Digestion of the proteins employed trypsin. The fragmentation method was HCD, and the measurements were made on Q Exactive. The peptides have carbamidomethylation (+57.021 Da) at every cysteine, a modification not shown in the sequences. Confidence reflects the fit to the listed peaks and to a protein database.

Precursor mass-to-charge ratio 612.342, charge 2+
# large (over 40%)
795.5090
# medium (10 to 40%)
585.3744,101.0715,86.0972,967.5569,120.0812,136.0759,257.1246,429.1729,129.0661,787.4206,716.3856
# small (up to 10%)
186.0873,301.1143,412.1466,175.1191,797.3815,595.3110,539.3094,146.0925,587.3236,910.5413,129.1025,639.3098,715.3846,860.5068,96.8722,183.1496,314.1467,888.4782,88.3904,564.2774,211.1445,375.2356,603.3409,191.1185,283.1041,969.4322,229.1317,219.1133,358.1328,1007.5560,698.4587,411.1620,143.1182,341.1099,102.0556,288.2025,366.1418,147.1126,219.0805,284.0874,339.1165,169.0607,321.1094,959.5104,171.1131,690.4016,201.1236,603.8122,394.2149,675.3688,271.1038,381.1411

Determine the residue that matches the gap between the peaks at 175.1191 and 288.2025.
Between the peaks lies a gap of 113.0834, matching leucine or isoleucine (L/I), for which the residue mass is 113.0841.

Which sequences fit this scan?
AGQGDPLPLSLR
Certainty: 99%
Close rivals: nothing close

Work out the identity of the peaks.
y7 795.5090, y5 585.3744, a2 101.0715, immonium L/I 86.0972, y9 967.5569, b3 257.1246, b5 429.1729, b2 129.0661, internal-GQ 186.0873, internal-QGD 301.1143, b5-17 412.1466, y1 175.1191, y10-18^2 539.3094, y8 910.5413, b7 639.3098, internal-PL-28 183.1496, b4 314.1467, internal-PL 211.1445, y3 375.2356, parent-18^2 603.3409, a3 229.1317, y6 698.4587, b5-18 411.1620, y2 288.2025, internal-LS 201.1236

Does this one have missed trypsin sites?
None.